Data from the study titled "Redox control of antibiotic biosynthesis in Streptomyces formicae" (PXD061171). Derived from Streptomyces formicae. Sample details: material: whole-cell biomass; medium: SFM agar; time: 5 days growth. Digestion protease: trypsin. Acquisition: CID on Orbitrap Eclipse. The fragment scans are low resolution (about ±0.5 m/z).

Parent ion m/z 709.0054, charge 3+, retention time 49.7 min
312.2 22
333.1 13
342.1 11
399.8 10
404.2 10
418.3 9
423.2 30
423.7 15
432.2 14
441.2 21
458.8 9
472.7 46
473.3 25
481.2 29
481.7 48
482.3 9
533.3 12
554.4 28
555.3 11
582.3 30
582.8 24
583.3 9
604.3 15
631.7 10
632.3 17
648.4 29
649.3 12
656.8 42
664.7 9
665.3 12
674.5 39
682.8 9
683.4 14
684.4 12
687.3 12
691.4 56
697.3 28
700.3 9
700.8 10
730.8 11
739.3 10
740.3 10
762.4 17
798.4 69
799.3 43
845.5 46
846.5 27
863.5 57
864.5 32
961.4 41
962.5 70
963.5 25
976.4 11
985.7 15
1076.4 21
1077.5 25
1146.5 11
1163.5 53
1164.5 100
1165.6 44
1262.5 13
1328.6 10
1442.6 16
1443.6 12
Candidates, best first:
* [TMTpro]-VEDGGTVSDYDEIEHR (confident)
Chemical formula: C83[13C]7H138N22[15N]2O35; Precursor mass error: +0.6 ppm; Intensity explained: 63%; Bond coverage: 14 of 15; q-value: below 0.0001; Measured neutral mass: 2123.994 Da
What each peak is: 312.2 (y2), 399.8 (y6^2), 404.2 (b1), 423.2 (y3-H2O), 441.2 (y3), 533.3 (b2), 554.4 (y4), 555.3 (y4 M+1), 582.3 (y9^2), 632.3 (y10^2), 648.4 (b3), 649.3 (b3 M+1), 665.3 (y5-H2O), 683.4 (y5), 739.3 (y13^2), 762.4 (b5), 798.4 (y6), 799.3 (y6 M+1), 845.5 (b6-H2O), 846.5 (b6-H2O M+1), 863.5 (b6), 864.5 (b6 M+1), 961.4 (y7), 962.5 (b7), 963.5 (b7 M+1), 976.4 (b15^2), 1076.4 (y8), 1146.5 (y9-NH3 or b9-H2O), 1163.5 (y9), 1164.5 (b9), 1165.6 (b9 M+1), 1262.5 (y10), 1442.6 (b11), 1443.6 (b11 M+1)